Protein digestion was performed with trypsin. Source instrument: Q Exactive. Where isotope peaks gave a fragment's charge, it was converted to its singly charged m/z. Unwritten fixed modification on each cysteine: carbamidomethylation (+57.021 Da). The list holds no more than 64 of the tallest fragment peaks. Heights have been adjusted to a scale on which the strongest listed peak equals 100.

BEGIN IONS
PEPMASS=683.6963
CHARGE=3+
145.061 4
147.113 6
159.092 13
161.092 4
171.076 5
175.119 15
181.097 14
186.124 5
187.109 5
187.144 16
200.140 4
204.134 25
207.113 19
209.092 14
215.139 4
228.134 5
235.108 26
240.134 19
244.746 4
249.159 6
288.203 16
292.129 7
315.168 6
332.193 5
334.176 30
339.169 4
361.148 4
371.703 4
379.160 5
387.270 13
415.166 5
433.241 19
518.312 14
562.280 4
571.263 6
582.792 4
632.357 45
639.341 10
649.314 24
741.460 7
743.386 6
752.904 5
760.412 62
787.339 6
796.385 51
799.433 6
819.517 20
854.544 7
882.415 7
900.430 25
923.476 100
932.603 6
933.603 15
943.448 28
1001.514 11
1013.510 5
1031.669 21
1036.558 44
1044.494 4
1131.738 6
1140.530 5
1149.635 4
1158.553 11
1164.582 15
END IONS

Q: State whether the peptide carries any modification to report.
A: No reportable modification.

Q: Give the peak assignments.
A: {"y1": 175.119, "a2": 187.109, "y2": 288.203, "internal YQ": 292.129, "y3": 387.270, "y4": 518.312, "b5": 571.263, "y5": 632.357, "y6-NH3": 743.386, "y6": 760.412, "b7": 787.339, "b8-H2O": 882.415, "b8": 900.430, "y7": 923.476, "b9": 1013.510, "y8": 1036.558, "y9": 1149.635}

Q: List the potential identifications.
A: VDVEQSELLLYQNMVLR (prob. 0.99)

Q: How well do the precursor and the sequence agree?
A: Calculated m/z: 683.6944; error: +2.8 ppm.

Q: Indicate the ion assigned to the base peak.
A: That's y7 at m/z 923.476, in other words the last 7 residues (YQNMVLR), charge 1+.

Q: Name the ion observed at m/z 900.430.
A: m/z 900.430: b8, the first 8 residues (VDVEQSEL), charge 1+.